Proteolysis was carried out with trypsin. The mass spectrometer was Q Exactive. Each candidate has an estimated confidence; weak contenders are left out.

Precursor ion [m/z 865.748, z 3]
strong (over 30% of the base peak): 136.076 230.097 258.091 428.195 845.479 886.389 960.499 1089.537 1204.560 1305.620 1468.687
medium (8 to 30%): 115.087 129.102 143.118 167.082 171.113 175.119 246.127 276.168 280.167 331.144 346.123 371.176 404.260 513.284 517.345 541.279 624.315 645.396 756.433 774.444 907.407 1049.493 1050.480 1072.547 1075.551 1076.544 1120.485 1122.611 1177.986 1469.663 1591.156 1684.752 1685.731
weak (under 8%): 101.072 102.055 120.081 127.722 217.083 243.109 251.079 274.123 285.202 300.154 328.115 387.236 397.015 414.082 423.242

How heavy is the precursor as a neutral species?
Take the m/z, subtract 1.00728, multiply what remains by 3, and you get 2594.222 Da.

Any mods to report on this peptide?
Yes. Modification(s): carbamidomethylation on C5.

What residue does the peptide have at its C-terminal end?
That is arginine (R).

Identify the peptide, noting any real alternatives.
AGIPC(cam)LGIETDYTDEDAEQLKTR
Probability correct: 99%

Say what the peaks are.
101.07 (a(2)+), 102.06 (imm E), 136.08 (imm Y), 143.12 (int(GI-CO)), 171.11 (int(GI)), 175.12 (y(1)+), 217.08 (int(TD)), 230.10 (int(PC(cam)-CO)), 246.13 (int(C(cam)L-CO)), 258.09 (int(PC(cam))), 274.12 (int(C(cam)L)), 276.17 (y(2)+), 300.15 (int(GIE)), 328.12 (int(ETD-H2O)), 331.14 (int(C(cam)LG)), 346.12 (int(ETD)), 371.18 (int(IPC(cam))), 387.24 (y(3)-NH3+), 404.26 (y(3)+), 423.24 (y(7)++), 428.20 (int(GIPC(cam))), 517.35 (y(4)+), 541.28 (int(PC(cam)LGI)), 645.40 (y(5)+), 756.43 (y(6)-H2O+), 774.44 (y(6)+), 845.48 (y(7)+), 907.41 (y(15)++), 960.50 (y(8)+), 1072.55 (y(9)-NH3+), 1089.54 (y(9)+), 1120.49 (y(19)-NH3++), 1204.56 (y(10)+), 1305.62 (y(11)+), 1468.69 (y(12)+), 1684.75 (y(14)+)

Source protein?
(R)-2-hydroxyglutaryl-CoA dehydratase subunit beta (TPE_0431, S5ZK33, Treponema pedis), residues 387 to 409.

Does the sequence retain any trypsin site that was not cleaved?
1: after K21.

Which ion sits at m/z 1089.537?
It is y(9)+ at m/z 1089.537: the last 9 residues (EDAEQLKTR), charge 1+.